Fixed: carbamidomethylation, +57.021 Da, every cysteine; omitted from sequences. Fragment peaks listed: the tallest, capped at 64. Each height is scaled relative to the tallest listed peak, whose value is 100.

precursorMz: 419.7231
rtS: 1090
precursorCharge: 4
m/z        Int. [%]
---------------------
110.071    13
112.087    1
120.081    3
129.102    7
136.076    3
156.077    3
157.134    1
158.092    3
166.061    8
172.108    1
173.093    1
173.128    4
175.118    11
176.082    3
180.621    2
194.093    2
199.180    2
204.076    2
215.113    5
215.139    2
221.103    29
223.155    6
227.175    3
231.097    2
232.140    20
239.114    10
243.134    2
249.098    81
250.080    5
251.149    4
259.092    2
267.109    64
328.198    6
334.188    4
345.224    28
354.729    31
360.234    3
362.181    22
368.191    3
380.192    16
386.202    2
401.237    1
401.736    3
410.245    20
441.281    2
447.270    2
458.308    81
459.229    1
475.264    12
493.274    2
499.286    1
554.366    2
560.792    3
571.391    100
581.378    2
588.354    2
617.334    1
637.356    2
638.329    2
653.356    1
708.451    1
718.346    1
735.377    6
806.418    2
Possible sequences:
  IEEALGEKAPYN(+0.98)GRK - good
PTMs: deamidation on N12
Elemental formula: C73H118N20O25
Monoisotopic mass: 1674.8577 Da
Precursor mass error: +3.3 ppm
Measured neutral mass: 1674.863 Da
Residues whose order the peaks leave open: I1-E2, E3-A4, G6-K8, G13-K15
Assigned peaks: 112.09 -> immonium R-NH3, 129.10 -> y1-H2O, 136.08 -> immonium Y, 172.11 -> y3-NH3 2+, 180.62 -> y3 2+, 215.14 -> a2, 243.13 -> b2, 360.23 -> y3, 368.19 -> y6 2+, 475.26 -> y4, 560.79 -> y10 2+, 617.33 -> y11 2+, 638.33 -> y5, 718.35 -> y6-NH3, 735.38 -> y6, 806.42 -> y7

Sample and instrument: Experimental condition: organism: human gut metagenome; material: feces (ex vivo cultured gut microbiota). The sample was digested using trypsin. Peptides were fragmented with HCD and the spectra were recorded on Orbitrap Exploris 480.